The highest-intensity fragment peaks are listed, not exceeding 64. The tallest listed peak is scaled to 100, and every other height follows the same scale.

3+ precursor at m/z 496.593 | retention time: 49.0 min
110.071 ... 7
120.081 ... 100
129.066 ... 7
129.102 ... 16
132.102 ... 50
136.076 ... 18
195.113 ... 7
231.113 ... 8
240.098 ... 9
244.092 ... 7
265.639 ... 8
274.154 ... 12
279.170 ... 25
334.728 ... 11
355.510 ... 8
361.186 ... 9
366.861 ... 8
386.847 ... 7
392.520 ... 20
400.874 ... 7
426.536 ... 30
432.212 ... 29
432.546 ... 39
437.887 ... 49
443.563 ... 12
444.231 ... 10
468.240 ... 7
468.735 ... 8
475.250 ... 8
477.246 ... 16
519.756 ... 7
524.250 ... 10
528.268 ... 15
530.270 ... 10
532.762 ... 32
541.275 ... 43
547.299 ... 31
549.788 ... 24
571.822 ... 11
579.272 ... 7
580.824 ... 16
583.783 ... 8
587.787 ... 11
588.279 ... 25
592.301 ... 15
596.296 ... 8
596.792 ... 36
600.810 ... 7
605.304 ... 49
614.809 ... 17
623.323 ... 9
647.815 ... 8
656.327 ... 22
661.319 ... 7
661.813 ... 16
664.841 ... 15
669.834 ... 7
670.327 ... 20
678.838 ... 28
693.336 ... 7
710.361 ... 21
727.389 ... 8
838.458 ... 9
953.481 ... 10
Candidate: KRFDYKDQQFL
Estimated confidence: high, 99%
Share of listed intensity explained: 50% | Bonds covered: 7 of 10 | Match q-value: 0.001 | Residues the ladder does not order: K1-D4
What each peak is:
m/z 120.081: immonium F
m/z 132.102: y1
m/z 136.076: immonium Y
m/z 244.092: internal DQ
m/z 265.639: b4-NH3²⁺
m/z 274.154: b4²⁺
m/z 279.170: y2
m/z 468.240: b7-H2O²⁺
m/z 468.735: b7-NH3²⁺
m/z 477.246: b7²⁺
m/z 530.270: b4-NH3
m/z 532.762: b8-NH3²⁺
m/z 541.275: b8²⁺
m/z 547.299: b4
m/z 596.296: b9-H2O²⁺
m/z 596.792: b9-NH3²⁺
m/z 605.304: b9²⁺
m/z 669.834: b10-H2O²⁺
m/z 670.327: b10-NH3²⁺
m/z 678.838: b10²⁺
m/z 693.336: b5-NH3
m/z 710.361: b5
m/z 838.458: b6
m/z 953.481: b7

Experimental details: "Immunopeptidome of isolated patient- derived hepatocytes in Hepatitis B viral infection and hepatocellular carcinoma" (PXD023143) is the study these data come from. Source organism: Homo sapiens. Recorded for this sample: extract: HLA-I bound peptides (immunoprecipitation). No digest: the peptides were measured without adding a protease. The instrument in this experiment was Orbitrap Fusion Lumos; ions were fragmented by HCD.